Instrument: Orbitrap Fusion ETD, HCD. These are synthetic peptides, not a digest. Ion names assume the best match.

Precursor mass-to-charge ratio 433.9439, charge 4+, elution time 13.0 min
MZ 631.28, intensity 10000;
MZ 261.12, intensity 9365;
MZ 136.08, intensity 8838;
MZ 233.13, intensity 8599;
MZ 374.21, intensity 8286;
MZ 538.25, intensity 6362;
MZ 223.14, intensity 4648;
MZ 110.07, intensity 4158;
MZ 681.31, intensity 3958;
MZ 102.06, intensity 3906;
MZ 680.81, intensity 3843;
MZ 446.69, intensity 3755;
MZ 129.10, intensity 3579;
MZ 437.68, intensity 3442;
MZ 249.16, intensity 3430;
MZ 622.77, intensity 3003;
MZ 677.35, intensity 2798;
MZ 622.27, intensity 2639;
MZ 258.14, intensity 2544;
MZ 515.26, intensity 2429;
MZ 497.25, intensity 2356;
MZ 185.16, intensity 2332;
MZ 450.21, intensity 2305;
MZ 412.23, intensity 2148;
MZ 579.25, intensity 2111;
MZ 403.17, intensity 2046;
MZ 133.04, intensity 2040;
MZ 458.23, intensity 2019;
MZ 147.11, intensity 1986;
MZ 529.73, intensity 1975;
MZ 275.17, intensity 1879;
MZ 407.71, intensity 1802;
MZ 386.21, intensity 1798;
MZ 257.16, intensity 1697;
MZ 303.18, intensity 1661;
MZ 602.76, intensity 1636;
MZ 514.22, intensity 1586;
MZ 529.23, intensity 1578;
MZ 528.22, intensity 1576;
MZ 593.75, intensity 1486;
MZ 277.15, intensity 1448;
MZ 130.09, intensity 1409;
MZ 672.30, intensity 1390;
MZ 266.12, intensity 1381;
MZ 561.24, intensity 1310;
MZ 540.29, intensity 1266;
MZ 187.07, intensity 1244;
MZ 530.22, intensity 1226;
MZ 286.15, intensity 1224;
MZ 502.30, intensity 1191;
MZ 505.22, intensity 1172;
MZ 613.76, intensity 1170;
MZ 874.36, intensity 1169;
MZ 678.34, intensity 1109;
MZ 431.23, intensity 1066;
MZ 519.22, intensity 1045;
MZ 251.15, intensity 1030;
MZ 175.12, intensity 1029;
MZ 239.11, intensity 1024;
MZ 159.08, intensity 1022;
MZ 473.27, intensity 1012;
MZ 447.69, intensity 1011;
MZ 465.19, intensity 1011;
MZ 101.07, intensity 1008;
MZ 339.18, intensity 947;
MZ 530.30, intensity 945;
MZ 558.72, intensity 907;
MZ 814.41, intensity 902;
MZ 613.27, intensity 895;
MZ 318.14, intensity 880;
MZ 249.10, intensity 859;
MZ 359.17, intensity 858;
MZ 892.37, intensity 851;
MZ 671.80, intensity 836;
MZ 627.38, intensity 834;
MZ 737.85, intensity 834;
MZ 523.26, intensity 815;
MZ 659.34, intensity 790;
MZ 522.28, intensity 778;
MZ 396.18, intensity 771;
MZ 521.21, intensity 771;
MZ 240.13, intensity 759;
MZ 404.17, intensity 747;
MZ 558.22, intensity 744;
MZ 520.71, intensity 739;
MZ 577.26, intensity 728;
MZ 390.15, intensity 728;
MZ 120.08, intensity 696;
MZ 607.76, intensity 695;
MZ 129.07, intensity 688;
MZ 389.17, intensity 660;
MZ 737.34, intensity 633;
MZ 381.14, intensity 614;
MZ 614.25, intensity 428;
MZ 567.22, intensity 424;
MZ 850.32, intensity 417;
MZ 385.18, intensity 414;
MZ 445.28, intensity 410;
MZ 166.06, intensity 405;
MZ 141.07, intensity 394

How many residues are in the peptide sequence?
A total of 13 residues.

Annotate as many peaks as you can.
- 175.12: y1
- 303.18: y2
- 450.21: y3
- 579.25: y4
- 251.15: b2
- 403.17: b6 2+
- 892.37: b7
- 446.69: b7 2+
- 528.22: b8 2+
- 286.15: y2-NH3
- 386.21: y3-CH4SO
- 515.26: y4-CH4SO
- 561.24: y4-H2O
- 874.36: b7-H2O
- 437.68: b7-H2O 2+
- 519.22: b8-H2O 2+
- 404.17: HEH internal
- 101.07: imm Q
- 102.06: imm E
- 110.07: imm H
- 133.04: imm C(cam)
- 136.08: imm Y

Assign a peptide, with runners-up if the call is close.
IHEHC[Carbamidomethyl]QSYVEM[Oxidation]QR (confidence 99%)

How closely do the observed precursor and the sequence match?
The error is +0.4 ppm, given a calculated m/z of 433.9437.

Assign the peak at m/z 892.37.
You are looking at b7 at m/z 892.37, which corresponds to the first 7 residues (IHEHCQS), charge 1+.

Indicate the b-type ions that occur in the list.
b2, b6, b7 and b8.

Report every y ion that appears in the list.
y1, y2, y3 and y4.